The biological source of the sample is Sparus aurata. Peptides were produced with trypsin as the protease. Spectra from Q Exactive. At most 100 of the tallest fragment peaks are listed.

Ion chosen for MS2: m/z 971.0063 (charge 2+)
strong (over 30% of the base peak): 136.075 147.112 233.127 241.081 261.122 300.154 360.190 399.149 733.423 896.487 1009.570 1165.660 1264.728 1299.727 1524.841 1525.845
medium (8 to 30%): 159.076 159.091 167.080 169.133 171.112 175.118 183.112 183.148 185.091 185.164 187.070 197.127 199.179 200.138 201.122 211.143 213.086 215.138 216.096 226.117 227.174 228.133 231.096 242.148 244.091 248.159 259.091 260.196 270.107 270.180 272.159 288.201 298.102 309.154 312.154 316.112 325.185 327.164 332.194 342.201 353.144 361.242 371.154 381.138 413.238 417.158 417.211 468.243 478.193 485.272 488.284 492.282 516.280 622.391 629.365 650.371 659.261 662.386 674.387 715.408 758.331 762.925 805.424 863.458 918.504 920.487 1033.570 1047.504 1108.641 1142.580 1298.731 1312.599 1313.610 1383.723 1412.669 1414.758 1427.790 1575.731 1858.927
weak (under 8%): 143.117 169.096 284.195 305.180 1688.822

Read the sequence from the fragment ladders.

For precursor m/z 971.0063 and charge 2+: neutral mass 1939.998 Da.

Reading from the C-terminal end, the y series starts at water plus a proton (19.018):
y1 147.112: +128.094 = K
y2 248.159: +101.047 = T
y3 361.242: +113.083 = L/I
y4 492.282: +131.040 = M
y6 662.386: +170.104 = possibly A + V, or G + L/I
y7 733.423: +71.037 = A
y8 896.487: +163.064 = Y
y9 1009.570: +113.083 = L/I
y10 1108.641: +99.071 = V
y11 1165.660: +57.019 = G
y12 1264.728: +99.068 = V
y13 1427.790: +163.062 = Y
y14 1524.841: +97.051 = P
Step from the last y ion to MH+: 416.16 = a gap that this step does not resolve

b series (read from the N-terminus; start 1.007, a proton):
b2 259.091: +258.084 = perhaps E + E
b3 316.112: +57.021 = G
b4 417.158: +101.046 = T

Partial sequence: [258.084 Da]GTPYVGVLYA[170.104 Da]MLTK. Any L could be I.

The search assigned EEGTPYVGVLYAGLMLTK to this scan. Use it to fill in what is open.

The gap of 258.084 is EE, calculated 258.085.
The gap of 170.104 is GL, calculated 170.106.
Its calculated mass is 1939.997 Da, and the precursor gives 1939.998.

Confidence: 0.99
Peak annotations:
* 1165.660 = y11
* 1525.845 = y14 13C
* 1524.841 = y14
* 1009.570 = y9
* 1264.728 = y12
* 896.487 = y8
* 399.149 = b4-H2O
* 241.081 = b2-H2O
* 136.075 = imm. Y
* 733.423 = y7
* 360.190 = int(PYV)
* 147.112 = y1
* 662.386 = y6
* 231.096 = a2
* 259.091 = b2
* 492.282 = y4
* 298.102 = b3-H2O
* 516.280 = int(PYVGV)
* 417.211 = int(PYVG)
* 248.159 = y2
* 361.242 = y3
* 629.365 = int(PYVGVL)
* 715.408 = y7-H2O
* 762.925 = y14^2
* 1108.641 = y10
* 1427.790 = y13
* 758.331 = b7-H2O
* 417.158 = b4
* 316.112 = b3
* 659.261 = b6-H2O
* 242.148 = int(AGL)
* 270.180 = int(GVL)